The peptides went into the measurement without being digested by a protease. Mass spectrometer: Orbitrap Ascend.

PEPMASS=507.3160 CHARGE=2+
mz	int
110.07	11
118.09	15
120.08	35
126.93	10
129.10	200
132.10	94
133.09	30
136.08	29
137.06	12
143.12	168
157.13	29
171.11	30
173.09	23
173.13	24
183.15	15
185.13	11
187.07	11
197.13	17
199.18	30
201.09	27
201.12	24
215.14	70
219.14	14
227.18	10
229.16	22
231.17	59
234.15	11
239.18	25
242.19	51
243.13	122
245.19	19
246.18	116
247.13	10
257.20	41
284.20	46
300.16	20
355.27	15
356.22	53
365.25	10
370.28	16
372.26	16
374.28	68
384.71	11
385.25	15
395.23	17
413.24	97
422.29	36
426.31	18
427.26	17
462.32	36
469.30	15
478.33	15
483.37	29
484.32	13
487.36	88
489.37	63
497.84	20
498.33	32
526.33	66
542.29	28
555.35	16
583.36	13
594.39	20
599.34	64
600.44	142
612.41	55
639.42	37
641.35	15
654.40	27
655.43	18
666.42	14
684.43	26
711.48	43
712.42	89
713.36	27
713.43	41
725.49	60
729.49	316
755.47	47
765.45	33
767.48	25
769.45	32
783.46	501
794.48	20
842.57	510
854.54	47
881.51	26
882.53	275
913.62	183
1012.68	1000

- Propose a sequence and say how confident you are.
  KLLEDIAVL, confident

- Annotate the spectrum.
  783.46 [b7], 882.53 [b8], 132.10 [y1], 712.42 [b6], 599.34 [b5], 231.17 [y2], 356.22 [internal-LLE], 242.19 [b2], 755.47 [a7], 765.45 [b7-H2O], 684.43 [a6], 300.16 [internal-DIA], 355.27 [b3], 641.35 [y6-H2O], 484.32 [b4]
Likely co-fragmented peptide: GLIEILKKV (2+), giving 118.09 [y1], 171.11 [b2], 246.18 [y2], 284.20 [b3], 374.28 [y3], 413.24 [b4], 487.36 [y4], 526.33 [b5], 600.44 [y5], 729.49 [y6], 842.57 [y7]